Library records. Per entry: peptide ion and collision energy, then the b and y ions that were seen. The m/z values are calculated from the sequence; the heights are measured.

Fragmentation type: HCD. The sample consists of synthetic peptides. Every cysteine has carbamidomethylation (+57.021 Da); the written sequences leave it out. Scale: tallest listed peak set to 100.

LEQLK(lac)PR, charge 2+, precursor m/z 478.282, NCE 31
175.119 (51%) "y1"
243.134 (49%) "b2"
272.172 (89%) "y2"
293.190 (2%) "y4²⁺"
357.219 (6%) "y5²⁺"
371.193 (25%) "b3"
391.226 (1%) "b6²⁺"
472.288 (49%) "y3"
484.277 (7%) "b4"
585.372 (56%) "y4"
713.430 (100%) "y5"
781.445 (1%) "b6"
842.473 (41%) "y6"

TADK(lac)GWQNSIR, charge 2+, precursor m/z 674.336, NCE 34
173.092 (28%) "b2"
175.119 (58%) "y1"
288.119 (12%) "b3"
288.203 (11%) "y2"
375.235 (15%) "y3"
402.212 (100%) "y6²⁺"
488.235 (3%) "b4"
489.278 (29%) "y4"
545.257 (4%) "b5"
617.337 (37%) "y5"
803.416 (21%) "y6"
860.437 (88%) "y7"
1060.553 (9%) "y8"
1175.580 (9%) "y9"

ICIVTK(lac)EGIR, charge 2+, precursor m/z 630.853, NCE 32
175.119 (17%) "y1"
288.203 (3%) "y2"
337.695 (1%) "y5²⁺"
345.224 (15%) "y3"
388.219 (5%) "y6²⁺"
437.753 (1%) "y7²⁺"
474.267 (17%) "y4"
494.295 (1%) "y8²⁺"
674.383 (19%) "y5"
775.431 (74%) "y6"
874.499 (100%) "y7"
987.583 (91%) "y8"
1147.614 (1%) "y9"

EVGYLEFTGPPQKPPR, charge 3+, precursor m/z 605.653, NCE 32
175.119 (71%) "y1"
229.118 (38%) "b2"
249.163 (24%) "y4²⁺"
272.172 (15%) "y2"
286.140 (22%) "b3"
313.193 (8%) "y5²⁺"
361.719 (15%) "y6²⁺"
369.224 (91%) "y3"
410.245 (40%) "y7²⁺"
438.756 (37%) "y8²⁺"
489.280 (63%) "y9²⁺"
497.319 (6%) "y4"
562.814 (58%) "y10²⁺"
625.378 (4%) "y5"
627.336 (100%) "y11²⁺"
683.878 (30%) "y12²⁺"
722.431 (17%) "y6"
765.409 (9%) "y13²⁺"
793.920 (40%) "y14²⁺"
819.484 (45%) "y7"
843.454 (7%) "y15²⁺"
876.505 (26%) "y8"
977.553 (11%) "y9"
1124.621 (6%) "y10"
1366.748 (2%) "y12"

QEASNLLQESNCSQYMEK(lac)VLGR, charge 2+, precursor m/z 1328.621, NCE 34
175.119 (61%) "y1"
232.140 (82%) "y2"
258.108 (48%) "b2"
329.146 (32%) "b3"
345.224 (100%) "y3"
444.293 (81%) "y4"
644.409 (76%) "y5"
773.452 (57%) "y6"
904.492 (55%) "y7"
1067.555 (58%) "y8"
1195.614 (36%) "y9"
1282.646 (55%) "y10"

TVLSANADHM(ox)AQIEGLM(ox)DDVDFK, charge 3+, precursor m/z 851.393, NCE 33
147.113 (20%) "y1"
201.123 (100%) "b2"
294.181 (51%) "y2"
312.155 (9%) "y5²⁺"
314.207 (11%) "b3"
409.208 (23%) "y3"
508.277 (13%) "y4"
528.239 (5%) "y9²⁺"
564.261 (6%) "b11²⁺"
623.304 (18%) "y5"
628.290 (6%) "b12²⁺"
738.330 (16%) "y6"
885.366 (12%) "y7"
948.411 (6%) "y16²⁺"
998.450 (6%) "y8"
1055.471 (46%) "y9"
1056.478 (36%) "b10"
1119.986 (9%) "y20²⁺"
1127.515 (17%) "b11"
1176.528 (12%) "y21²⁺"
1184.514 (18%) "y10"
1255.574 (6%) "b12"
1297.598 (12%) "y11"

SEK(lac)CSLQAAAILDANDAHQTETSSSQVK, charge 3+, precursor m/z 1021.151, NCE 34
147.113 (35%) "y1"
217.082 (18%) "b2"
246.181 (24%) "y2"
417.198 (100%) "b3"
461.272 (19%) "y4"
548.304 (20%) "y5"
635.336 (20%) "y6"
672.845 (14%) "b12²⁺"
736.384 (23%) "y7"
801.871 (17%) "y15²⁺"
859.385 (45%) "y16²⁺"
865.426 (17%) "y8"
915.927 (20%) "y17²⁺"
966.474 (54%) "y9"
1043.506 (18%) "y20²⁺"
1079.025 (44%) "y21²⁺"
1094.532 (19%) "y10"
1099.013 (20%) "b20²⁺"
1199.596 (17%) "y23²⁺"
1231.591 (36%) "y11"
1302.628 (35%) "y12"
1344.606 (35%) "b25²⁺"
1417.655 (14%) "y13"
1531.698 (22%) "y14"
1602.735 (28%) "y15"
1717.762 (35%) "y16"
1830.846 (37%) "y17"

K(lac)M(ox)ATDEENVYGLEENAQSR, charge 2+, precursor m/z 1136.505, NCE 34
175.119 (38%) "y1"
262.151 (9%) "y2"
348.159 (41%) "b2"
419.196 (16%) "b3"
461.247 (15%) "y4"
520.244 (12%) "b4"
575.290 (32%) "y5"
635.269 (11%) "b10²⁺"
635.271 (11%) "b5"
704.332 (33%) "y6"
833.375 (38%) "y7"
946.459 (10%) "y8"
1003.480 (100%) "y9"
1166.544 (88%) "y10"
1265.612 (22%) "y11"
1379.655 (19%) "y12"
1508.698 (12%) "y13"

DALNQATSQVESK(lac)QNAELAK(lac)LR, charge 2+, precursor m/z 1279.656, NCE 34
175.119 (51%) "y1"
187.071 (22%) "b2"
288.203 (41%) "y2"
300.155 (21%) "b3"
414.198 (16%) "b4"
488.319 (43%) "y3"
542.257 (18%) "b5"
559.356 (42%) "y4"
613.294 (15%) "b6"
672.440 (45%) "y5"
714.342 (10%) "b7"
801.483 (27%) "y6"
872.520 (37%) "y7"
929.432 (9%) "b9"
986.563 (43%) "y8"
1028.501 (11%) "b10"
1114.621 (72%) "y9"
1314.738 (45%) "y10"
1401.770 (96%) "y11"
1530.812 (100%) "y12"
1629.881 (58%) "y13"
1757.939 (22%) "y14"
1844.971 (42%) "y15"
1946.019 (34%) "y16"

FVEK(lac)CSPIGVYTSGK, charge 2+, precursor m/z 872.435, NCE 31
147.113 (100%) "y1"
204.134 (18%) "y2"
247.144 (50%) "b2"
291.166 (56%) "y3"
356.187 (6%) "y7²⁺"
376.187 (18%) "b3"
392.214 (47%) "y4"
555.277 (100%) "y5"
576.303 (15%) "b4"
584.787 (33%) "y11²⁺"
654.346 (23%) "y6"
711.367 (74%) "y7"
798.901 (24%) "y14²⁺"
824.451 (7%) "y8"
921.504 (86%) "y9"
1008.536 (91%) "y10"
1090.524 (2%) "b9"
1168.567 (10%) "y11"
1189.592 (9%) "b10"
1352.656 (9%) "b11"
1453.703 (7%) "b12"
1597.757 (2%) "b14"

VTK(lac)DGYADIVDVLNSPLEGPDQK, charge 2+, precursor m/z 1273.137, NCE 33
147.113 (5%) "y1"
201.123 (8%) "b2"
275.171 (18%) "y2"
390.198 (12%) "y3"
401.239 (6%) "b3"
487.251 (29%) "y4"
516.266 (10%) "b4"
544.273 (100%) "y5"
573.288 (6%) "b5"
673.315 (38%) "y6"
736.351 (7%) "b6"
786.399 (4%) "y7"
807.388 (9%) "b7"
883.452 (96%) "y8"
922.415 (19%) "b8"
970.484 (51%) "y9"
1035.499 (11%) "b9"
1084.527 (34%) "y10"
1197.611 (43%) "y11"
1249.595 (6%) "b11"
1296.679 (19%) "y12"
1411.706 (34%) "y13"
1510.775 (31%) "y14"
1623.859 (9%) "y15"
1738.886 (8%) "y16"
1809.923 (7%) "y17"

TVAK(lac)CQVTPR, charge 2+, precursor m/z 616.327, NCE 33
175.119 (14%) "y1"
201.123 (100%) "b2"
272.160 (45%) "b3"
272.172 (59%) "y2"
373.219 (74%) "y3"
472.288 (31%) "y4"
600.346 (55%) "y5"
632.307 (9%) "b5"
760.377 (15%) "y6"

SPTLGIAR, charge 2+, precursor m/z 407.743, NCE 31
175.119 (71%) "y1"
185.092 (38%) "b2"
246.156 (7%) "y2"
265.176 (6%) "y5²⁺"
286.140 (15%) "b3"
315.700 (1%) "y6²⁺"
359.240 (9%) "y3"
364.227 (49%) "y7²⁺"
399.224 (12%) "b4"
416.262 (100%) "y4"
456.245 (1%) "b5"
529.346 (57%) "y5"
569.329 (1%) "b6"
630.393 (84%) "y6"
640.366 (7%) "b7"
727.446 (4%) "y7"